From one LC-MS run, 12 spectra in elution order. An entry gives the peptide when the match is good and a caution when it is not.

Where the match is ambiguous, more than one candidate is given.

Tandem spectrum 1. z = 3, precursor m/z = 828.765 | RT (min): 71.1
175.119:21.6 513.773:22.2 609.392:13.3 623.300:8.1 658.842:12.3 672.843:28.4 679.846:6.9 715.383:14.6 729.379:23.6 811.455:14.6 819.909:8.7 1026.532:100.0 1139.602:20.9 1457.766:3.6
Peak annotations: {"y(1)": 175.119, "y(10)": 1026.532, "y(10) 2+": 513.773, "y(11)": 1139.602, "b(12) 2+": 623.300, "b(13) 2+": 672.843, "b(14)": 1457.766, "b(14) 2+": 729.379}
Potential peptides:
- RSEEESKTAGGIVLPGSAAEKPNR with an M+1 precursor, weak
Measured neutral mass: 2483.273 Da (M+1 peak)

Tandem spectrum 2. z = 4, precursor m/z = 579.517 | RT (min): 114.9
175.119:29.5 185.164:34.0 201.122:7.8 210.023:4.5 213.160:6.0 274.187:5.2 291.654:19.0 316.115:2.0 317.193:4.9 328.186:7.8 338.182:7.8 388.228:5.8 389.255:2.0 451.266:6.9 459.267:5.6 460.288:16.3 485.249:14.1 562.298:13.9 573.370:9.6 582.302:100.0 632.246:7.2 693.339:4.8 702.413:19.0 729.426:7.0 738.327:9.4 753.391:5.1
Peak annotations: {"y(1)": 175.119, "y(2)": 338.182, "y(3)": 485.249, "y(4)": 582.302, "y(4) 2+": 291.654, "b(2)": 213.160, "b(3)": 328.186, "b(12) 2+": 738.327, "y(5)-NH3": 693.339, "a(2)": 185.164}
Potential peptides:
- LVDIDHKESYC[Carbamidomethyl]DEQPFYR with an M+1 precursor, strong
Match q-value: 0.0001
From protein: tRNA uridine(34) hydroxylase (trhO, Q88M17)
Position in protein: 70-87
Measured neutral mass: 2314.039 Da (M+1 peak)

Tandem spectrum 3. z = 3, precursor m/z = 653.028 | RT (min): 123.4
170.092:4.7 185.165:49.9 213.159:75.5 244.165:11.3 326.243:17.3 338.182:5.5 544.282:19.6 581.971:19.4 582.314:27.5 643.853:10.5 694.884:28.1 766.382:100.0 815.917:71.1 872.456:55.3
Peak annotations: {"y(9) 2+": 544.282, "y(14) 2+": 766.382, "y(15) 2+": 815.917, "y(16) 2+": 872.456, "y(16) 3+": 581.971, "b(2)": 213.159, "b(3)": 326.243, "a(2)": 185.165}
Potential peptides:
- VLLVGSGKDEALGERAWR with an M+1 precursor, weak
- VLLVGSGKEEALGDRAWR with an M+1 precursor, very weak
Measured neutral mass: 1956.062 Da (M+1 peak)

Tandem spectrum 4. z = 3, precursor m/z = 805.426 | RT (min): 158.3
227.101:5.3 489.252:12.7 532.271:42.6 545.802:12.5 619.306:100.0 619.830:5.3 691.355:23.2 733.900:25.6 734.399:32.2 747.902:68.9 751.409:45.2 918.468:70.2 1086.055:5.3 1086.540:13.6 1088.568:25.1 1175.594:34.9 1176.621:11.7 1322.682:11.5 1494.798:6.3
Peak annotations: {"y(5)": 532.271, "y(6)": 619.306, "y(8)": 918.468, "y(10)": 1088.568, "y(11)": 1175.594, "y(12)": 1322.682, "y(19) 2+": 1086.055, "b(6)": 751.409, "b(8) 2+": 489.252, "b(9) 2+": 545.802, "b(12) 2+": 691.355, "b(13)": 1494.798, "b(13) 2+": 747.902, "internal PE": 227.101}
Potential peptides:
- LKDKEHPELFSGLIWSGEQAK with an M+2 precursor, very strong
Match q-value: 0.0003
From protein: Peptidase (PP_1908, Q88LM2)
Position in protein: 248-268
Measured neutral mass: 2413.256 Da (M+2 peak)

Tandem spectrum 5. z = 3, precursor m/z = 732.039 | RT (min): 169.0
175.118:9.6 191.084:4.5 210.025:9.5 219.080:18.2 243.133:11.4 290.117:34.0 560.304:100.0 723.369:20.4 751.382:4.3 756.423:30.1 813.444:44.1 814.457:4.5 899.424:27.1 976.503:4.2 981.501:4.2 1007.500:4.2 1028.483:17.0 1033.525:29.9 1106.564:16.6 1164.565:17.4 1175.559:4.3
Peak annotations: {"y(5)": 560.304, "y(7)": 756.423, "y(8)": 813.444, "y(9)": 976.503, "y(10)": 1033.525, "b(2)": 219.080, "b(3)": 290.117, "b(10)": 899.424, "a(2)": 191.084}
Potential peptides:
- SMAVAGVDPAIM[Oxidation]GYGPVPSTQK with an M+2 precursor, moderate
- SM[Oxidation]AVAGVDPAIMGYGPVPSTQK with an M+2 precursor, very weak
From protein: 3-ketoacyl-CoA thiolase (fadA, Q88L01)
Position in protein: 273-294
Measured neutral mass: 2193.095 Da (M+2 peak)

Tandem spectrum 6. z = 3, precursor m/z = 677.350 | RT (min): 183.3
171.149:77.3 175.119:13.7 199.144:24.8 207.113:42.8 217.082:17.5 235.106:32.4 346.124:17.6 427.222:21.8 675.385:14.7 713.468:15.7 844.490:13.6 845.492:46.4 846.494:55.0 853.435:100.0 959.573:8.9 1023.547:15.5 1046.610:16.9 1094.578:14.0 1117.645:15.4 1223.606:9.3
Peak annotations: {"y(1)": 175.119, "y(7)": 853.435, "y(7) 2+": 427.222, "y(9)": 1023.547, "y(10)": 1094.578, "y(11)": 1223.606, "b(2)": 199.144, "a(2)": 171.149, "internal SE": 217.082, "internal SEE": 346.124}
Potential peptides:
- VVSEEFLEAGIPHVDMVR with an M+3 precursor, strong
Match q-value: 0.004
From protein: Acetyltransferase, GNAT family (PP_4018, Q88FR5)
Position in protein: 121-138
Measured neutral mass: 2029.028 Da (M+3 peak)

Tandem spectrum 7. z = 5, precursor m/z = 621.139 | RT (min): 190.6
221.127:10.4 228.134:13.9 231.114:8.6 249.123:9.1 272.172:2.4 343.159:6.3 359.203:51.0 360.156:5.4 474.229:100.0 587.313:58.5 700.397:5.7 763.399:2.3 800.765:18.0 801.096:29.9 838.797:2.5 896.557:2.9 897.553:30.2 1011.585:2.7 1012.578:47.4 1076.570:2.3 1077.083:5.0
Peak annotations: {"y(2)": 272.172, "y(3)": 359.203, "y(4)": 474.229, "y(5)": 587.313, "y(6)": 700.397, "b(2)": 249.123, "b(20) 3+": 800.765, "b(2)-H2O": 231.114, "b(3)-H2O": 360.156, "a(2)": 221.127, "b(20) 3+ 13C": 801.096}
Potential peptides:
- FTEFWVEKPKPADKHLVIYALLDSPR with an M+2 precursor, weak
Measured neutral mass: 3100.659 Da (M+2 peak)

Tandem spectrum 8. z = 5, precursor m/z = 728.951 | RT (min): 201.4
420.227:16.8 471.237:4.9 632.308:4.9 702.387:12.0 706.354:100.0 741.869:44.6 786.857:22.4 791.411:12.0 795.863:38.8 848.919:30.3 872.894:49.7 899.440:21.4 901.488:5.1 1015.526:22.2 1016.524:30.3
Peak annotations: {"y(4)": 420.227, "y(12) 2+": 706.354, "y(12) 3+": 471.237, "y(13) 2+": 741.869, "y(14) 2+": 791.411, "y(15) 2+": 848.919, "y(16) 2+": 899.440, "y(17) 3+": 632.308, "b(15) 2+": 795.863, "b(17) 2+": 872.894, "b(15)-H2O 2+": 786.857}
Potential peptides:
- TDKSAFSFQGHPEASPGPTDVAPLFDRFTDAMAK with an M+2 precursor, weak
Measured neutral mass: 3639.719 Da (M+2 peak)

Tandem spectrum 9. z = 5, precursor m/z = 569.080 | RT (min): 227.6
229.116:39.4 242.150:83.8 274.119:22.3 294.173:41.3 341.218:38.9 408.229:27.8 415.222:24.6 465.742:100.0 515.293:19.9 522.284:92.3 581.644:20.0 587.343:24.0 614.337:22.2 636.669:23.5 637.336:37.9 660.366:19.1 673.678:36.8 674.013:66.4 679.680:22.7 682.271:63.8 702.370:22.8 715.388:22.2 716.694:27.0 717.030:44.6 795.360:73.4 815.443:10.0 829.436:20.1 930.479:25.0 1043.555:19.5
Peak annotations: {"y(4)": 587.343, "y(4) 2+": 294.173, "y(5)": 702.370, "y(6)": 815.443, "y(6) 2+": 408.229, "y(7)": 930.479, "y(7) 2+": 465.742, "y(8)": 1043.555, "y(8) 2+": 522.284, "y(10) 2+": 614.337, "y(12) 2+": 715.388, "y(17) 3+": 636.669, "y(18) 3+": 679.680, "internal LD": 229.116, "internal AMA": 274.119}
Potential peptides:
- EMLDWQENGGHLAMAILDLDHFKR with an M+2 precursor, moderate
- EMVEWQENGGHLAMAILDLDHFKR with an M+2 precursor, very weak
Measured neutral mass: 2840.364 Da (M+2 peak)

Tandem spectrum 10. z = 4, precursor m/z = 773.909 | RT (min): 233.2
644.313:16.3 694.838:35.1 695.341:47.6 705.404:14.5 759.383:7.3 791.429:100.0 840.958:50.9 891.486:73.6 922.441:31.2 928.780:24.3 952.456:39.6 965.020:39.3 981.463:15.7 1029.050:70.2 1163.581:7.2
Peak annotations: {"y(12) 2+": 705.404, "y(14) 2+": 791.429, "y(15) 2+": 840.958, "y(16) 2+": 891.486, "y(17) 2+": 965.020, "y(19) 2+": 1029.050, "b(7)": 759.383, "b(8)": 922.441, "b(11)": 1163.581}
Potential peptides:
- KLNMGSQYLGAFTVGDQLLWGAAEPLRR with an M+1 precursor, weak
- KLNMGSQYIGAFTVGDQLLWGAAEPLRR with an M+1 precursor, very weak
Measured neutral mass: 3091.607 Da (M+1 peak)

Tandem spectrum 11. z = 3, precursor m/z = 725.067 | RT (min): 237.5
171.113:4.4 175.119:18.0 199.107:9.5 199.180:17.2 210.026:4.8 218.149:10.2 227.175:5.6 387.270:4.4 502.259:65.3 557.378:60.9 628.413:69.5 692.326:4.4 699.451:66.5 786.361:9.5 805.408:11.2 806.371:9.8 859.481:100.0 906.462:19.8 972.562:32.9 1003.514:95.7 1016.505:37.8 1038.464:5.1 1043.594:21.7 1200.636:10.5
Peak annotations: {"y(1)": 175.119, "y(3)": 387.270, "y(5)": 557.378, "y(6)": 628.413, "y(7)": 699.451, "y(8)": 859.481, "y(9)": 972.562, "y(10)": 1043.594, "b(2)": 171.113, "b(7)": 806.371, "b(9)": 1016.505, "b(11)": 1200.636, "internal TP": 199.107, "internal II-CO": 199.180, "internal II": 227.175}
Potential peptides:
- GLYQQDTPIIALC[Carbamidomethyl]AAGIVIR with an M+1 precursor, very strong
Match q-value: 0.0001
From protein: Precorrin-3B C17-methyltransferase (cobJ, Q88DJ9)
Position in protein: 58-77
Measured neutral mass: 2172.179 Da (M+1 peak)

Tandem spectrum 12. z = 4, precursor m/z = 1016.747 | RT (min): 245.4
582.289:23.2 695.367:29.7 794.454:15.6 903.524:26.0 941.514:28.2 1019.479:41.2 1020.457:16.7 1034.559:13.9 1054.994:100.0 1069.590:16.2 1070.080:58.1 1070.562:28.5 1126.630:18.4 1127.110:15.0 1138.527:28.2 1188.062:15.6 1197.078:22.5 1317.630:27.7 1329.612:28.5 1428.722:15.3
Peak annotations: {"y(5)": 582.289, "y(6)": 695.367, "y(7)": 794.454, "y(8)": 941.514, "y(12)": 1329.612, "y(13)": 1428.722, "b(18) 2+": 1019.479, "b(19) 2+": 1054.994, "b(24) 2+": 1317.630}
Potential peptides:
- HGHLVVDEIYHGLTYGMDAPSVLEVDDSAFVLNSFSK with an M+2 precursor, weak
Measured neutral mass: 4062.959 Da (M+2 peak)

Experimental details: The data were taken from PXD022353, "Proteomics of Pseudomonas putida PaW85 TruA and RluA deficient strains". The origin of the sample is Pseudomonas putida KT2440. Sample details: strain: PaW85 (KT2440 isogenic); material: whole cells; genotype: rluA deletion; medium: M9 glucose + casamino acids; time: mid-log phase. Proteins were subjected to digestion with trypsin. Measured on LTQ Orbitrap XL.